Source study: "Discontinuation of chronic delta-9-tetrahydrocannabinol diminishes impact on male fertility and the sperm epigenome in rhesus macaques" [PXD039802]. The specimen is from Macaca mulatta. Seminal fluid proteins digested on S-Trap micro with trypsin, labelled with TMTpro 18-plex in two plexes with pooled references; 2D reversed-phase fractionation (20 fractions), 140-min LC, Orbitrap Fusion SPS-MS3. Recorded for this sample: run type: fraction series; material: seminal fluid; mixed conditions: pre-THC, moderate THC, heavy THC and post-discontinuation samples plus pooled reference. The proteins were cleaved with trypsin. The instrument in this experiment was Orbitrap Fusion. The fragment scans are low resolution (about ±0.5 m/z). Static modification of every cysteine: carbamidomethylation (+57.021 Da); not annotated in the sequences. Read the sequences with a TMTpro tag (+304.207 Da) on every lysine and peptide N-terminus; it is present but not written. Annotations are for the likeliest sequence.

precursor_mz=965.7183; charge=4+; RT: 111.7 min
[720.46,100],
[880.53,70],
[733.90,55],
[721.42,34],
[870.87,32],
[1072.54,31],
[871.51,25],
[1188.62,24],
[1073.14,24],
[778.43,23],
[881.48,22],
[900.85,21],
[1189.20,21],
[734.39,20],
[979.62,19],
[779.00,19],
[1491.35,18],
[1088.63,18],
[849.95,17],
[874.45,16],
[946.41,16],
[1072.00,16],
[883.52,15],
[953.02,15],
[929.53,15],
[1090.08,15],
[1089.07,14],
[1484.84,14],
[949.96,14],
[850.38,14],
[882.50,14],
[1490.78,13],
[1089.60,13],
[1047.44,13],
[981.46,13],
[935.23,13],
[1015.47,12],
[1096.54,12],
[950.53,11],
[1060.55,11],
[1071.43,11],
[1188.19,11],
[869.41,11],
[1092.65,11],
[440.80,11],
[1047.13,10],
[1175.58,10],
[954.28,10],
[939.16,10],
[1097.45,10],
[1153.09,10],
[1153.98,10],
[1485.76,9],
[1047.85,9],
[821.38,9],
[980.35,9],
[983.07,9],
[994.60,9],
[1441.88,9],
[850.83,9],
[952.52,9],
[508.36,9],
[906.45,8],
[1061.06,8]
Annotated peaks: 508.36 y2 +GK; 720.46 y4 +PD; 880.53 y5 +C; 440.80 y5++; 979.62 y6 +V; 1092.65 y7 +L; 949.96 y15++; 1088.63 y18++ +GYG; 1153.09 y19++ +Q[Deamidated]; 1188.62 y20++ +A; 869.41 b5; 1096.54 b7 +VQ; 1484.84 b11; 953.02 b15++; 981.46 b16++ +G; 1175.58 b20++; 1490.78 b26++; 1072.54 b18-H2O++; 721.42 y4 iso1; 881.48 y5 iso1; 1097.45 b7 iso1; 1485.76 b11 iso1
Likeliest peptide: NYDGDVQSDSVAQ[Deamidated]GYGSLGMMTSVLVCPDGK
ID confidence: about even, 40%
Runners-up: NYDGDVQ[Deamidated]SDSVAQGYGSLGMMTSVLVCPDGK - less likely, 20%; N[Deamidated]YDGDVQSDSVAQGYGSLGMMTSVLVCPDGK - less likely, 10%; another sequence or form - less likely, 30%
Positional isomers that this scan does not fully resolve.